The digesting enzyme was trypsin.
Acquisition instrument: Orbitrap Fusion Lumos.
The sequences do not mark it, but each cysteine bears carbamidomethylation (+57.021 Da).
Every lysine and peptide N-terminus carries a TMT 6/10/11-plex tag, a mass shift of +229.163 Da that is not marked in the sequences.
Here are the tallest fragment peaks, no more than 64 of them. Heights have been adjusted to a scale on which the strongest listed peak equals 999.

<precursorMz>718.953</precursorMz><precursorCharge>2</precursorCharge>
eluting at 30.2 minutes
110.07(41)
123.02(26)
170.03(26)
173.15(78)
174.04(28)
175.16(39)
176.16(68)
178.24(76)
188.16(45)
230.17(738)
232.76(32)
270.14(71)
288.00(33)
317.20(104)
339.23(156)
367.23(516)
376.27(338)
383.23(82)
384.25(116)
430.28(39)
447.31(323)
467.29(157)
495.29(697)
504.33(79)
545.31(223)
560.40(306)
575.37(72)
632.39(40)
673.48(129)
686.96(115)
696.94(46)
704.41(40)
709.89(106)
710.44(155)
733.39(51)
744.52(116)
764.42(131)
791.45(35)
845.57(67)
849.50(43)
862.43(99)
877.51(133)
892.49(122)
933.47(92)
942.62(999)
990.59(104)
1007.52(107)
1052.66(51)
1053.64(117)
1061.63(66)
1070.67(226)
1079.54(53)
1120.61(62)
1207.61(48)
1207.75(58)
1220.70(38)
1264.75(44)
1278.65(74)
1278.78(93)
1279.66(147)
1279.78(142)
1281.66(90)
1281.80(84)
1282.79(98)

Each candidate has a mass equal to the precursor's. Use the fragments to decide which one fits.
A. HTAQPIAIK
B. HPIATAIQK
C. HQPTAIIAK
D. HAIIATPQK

C; HQPTAIIAK.

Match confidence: 99%
Assigned peaks:
110.07  immonium H
230.17  whole tag
270.14  internal PTA
339.23  a1
367.23  b1
376.27  y1
383.23  internal PTAI
430.28  y2-17
447.31  y2
467.29  a2
495.29  b2
560.40  y3
673.48  y4
710.44  precursor-17^2
744.52  y5
764.42  b5
845.57  y6
877.51  b6
942.62  y7
990.59  b7
1052.66  y8-18
1053.64  y8-17
1061.63  b8
1070.67  y8